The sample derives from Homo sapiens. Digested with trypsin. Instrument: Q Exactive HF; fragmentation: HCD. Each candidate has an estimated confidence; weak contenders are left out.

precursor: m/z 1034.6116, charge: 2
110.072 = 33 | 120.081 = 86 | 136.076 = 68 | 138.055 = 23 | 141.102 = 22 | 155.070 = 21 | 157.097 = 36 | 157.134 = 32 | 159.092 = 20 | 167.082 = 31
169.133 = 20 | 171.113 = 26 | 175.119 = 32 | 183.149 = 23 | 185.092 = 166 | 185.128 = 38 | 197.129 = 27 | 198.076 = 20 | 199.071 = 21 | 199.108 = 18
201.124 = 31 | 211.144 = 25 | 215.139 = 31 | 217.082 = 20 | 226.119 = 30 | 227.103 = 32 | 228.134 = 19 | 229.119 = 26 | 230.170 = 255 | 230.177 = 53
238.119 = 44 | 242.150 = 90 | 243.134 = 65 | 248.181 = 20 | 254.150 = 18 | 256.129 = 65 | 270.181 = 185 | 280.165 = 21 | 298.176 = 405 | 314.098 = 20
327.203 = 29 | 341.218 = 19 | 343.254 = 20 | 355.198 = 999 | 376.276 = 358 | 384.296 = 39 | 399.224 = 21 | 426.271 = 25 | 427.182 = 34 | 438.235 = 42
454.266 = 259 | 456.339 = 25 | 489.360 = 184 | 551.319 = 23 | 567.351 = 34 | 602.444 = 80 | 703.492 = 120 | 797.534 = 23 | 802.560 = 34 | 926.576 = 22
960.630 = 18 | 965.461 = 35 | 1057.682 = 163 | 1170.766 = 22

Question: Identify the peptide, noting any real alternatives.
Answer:
  (+42.01)-AALGVLESDLPSAVTLLK(+229.16) (0.99)

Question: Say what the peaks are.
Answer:
m/z 157.097: a2
m/z 157.134: int AL-CO
m/z 167.082: b2-H2O
m/z 171.113: int LG
m/z 183.149: int LP-CO
m/z 185.092: b2
m/z 185.128: int AL
m/z 197.129: int TL-H2O
m/z 199.071: int ES-H2O
m/z 201.124: int VT
m/z 211.144: int LP
m/z 215.139: int TL
m/z 217.082: int ES
m/z 229.119: int DL
m/z 230.170: cleaved tag
m/z 238.119: int PSA-H2O
m/z 242.150: int ALG
m/z 243.134: int LE
m/z 256.129: int PSA
m/z 270.181: a3
m/z 280.165: b3-H2O
m/z 298.176: b3
m/z 327.203: a4
m/z 341.218: int ALGV
m/z 355.198: b4
m/z 376.276: y1
m/z 399.224: int GVLE
m/z 426.271: a5
m/z 454.266: b5
m/z 489.360: y2
m/z 567.351: b6
m/z 602.444: y3
m/z 703.492: y4
m/z 802.560: y5
m/z 960.630: y7
m/z 1057.682: y8
m/z 1170.766: y9